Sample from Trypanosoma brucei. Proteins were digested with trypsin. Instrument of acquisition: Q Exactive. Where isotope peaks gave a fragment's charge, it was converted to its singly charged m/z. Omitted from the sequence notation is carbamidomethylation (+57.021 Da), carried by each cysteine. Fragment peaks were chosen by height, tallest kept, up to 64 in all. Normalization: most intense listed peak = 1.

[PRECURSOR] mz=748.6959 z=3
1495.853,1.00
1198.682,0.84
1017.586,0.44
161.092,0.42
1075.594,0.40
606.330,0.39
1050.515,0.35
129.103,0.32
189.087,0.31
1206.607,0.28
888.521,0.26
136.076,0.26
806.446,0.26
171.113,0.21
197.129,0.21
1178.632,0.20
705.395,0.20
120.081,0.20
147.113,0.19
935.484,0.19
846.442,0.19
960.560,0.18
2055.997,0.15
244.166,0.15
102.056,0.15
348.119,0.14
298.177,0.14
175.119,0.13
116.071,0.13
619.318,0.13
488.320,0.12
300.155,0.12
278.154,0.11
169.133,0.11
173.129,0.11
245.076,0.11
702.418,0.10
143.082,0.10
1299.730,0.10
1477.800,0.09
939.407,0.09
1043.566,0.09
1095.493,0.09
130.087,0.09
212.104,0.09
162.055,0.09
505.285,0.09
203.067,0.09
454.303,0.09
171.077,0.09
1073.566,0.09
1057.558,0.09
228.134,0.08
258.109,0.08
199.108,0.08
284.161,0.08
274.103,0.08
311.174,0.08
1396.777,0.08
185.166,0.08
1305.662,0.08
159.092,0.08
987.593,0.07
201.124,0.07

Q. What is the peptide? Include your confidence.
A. {"TSSGDFDKTVGVDETVTNLMK": "99%"}

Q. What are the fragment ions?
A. y1 (147.113); y2 (278.154); y4 (505.285); y5 (606.330); y6 (705.395); y7 (806.446); y8 (935.484); y9 (1050.515); y11 (1206.607); y12 (1305.662); y19 (2055.997); b2 (189.087); b9 (939.407); b11 (1095.493); y1-H2O (129.103); y1-NH3 (130.087); b2-H2O (171.077); b3-H2O (258.109); a2 (161.092); imm E (102.056); imm F (120.081)

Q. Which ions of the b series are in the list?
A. b2, b9 and b11.

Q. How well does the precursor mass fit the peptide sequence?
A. A theoretical m/z of 748.6949 puts the error at +1.4 ppm.

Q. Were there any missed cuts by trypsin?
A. It contains 1, located after K8.